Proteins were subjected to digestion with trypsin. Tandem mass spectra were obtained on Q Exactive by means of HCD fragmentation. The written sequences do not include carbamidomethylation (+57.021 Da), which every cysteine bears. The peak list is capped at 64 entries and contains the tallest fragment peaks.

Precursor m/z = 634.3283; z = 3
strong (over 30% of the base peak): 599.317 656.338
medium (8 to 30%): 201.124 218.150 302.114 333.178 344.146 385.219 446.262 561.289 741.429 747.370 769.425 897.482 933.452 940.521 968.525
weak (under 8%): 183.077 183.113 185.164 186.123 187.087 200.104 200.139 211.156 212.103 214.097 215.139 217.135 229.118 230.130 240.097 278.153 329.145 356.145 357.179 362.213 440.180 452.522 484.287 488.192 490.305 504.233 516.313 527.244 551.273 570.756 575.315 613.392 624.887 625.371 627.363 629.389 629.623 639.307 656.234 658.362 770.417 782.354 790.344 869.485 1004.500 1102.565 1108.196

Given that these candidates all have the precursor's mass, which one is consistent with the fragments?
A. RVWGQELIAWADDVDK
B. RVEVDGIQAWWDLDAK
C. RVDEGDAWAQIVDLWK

Answer: B
The matched b and y ions number 0 for A, 13 for B and 0 for C.

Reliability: probable, 90%
Annotation:
internal-QA	200.10
y2-H2O+	200.14
y2-NH3+	201.12
y2+	218.15
internal-VE	229.12
internal-WD	302.11
y3+	333.18
internal-EVD	344.15
b3+	385.22
y4+	446.26
b4+	484.29
internal-WWD	488.19
y5+	561.29
b5+	599.32
b6-NH3+	639.31
b6+	656.34
a7+	741.43
y6+	747.37
b7+	769.43
a8+	869.49
b8+	897.48
y7+	933.45
a9+	940.52
b9+	968.53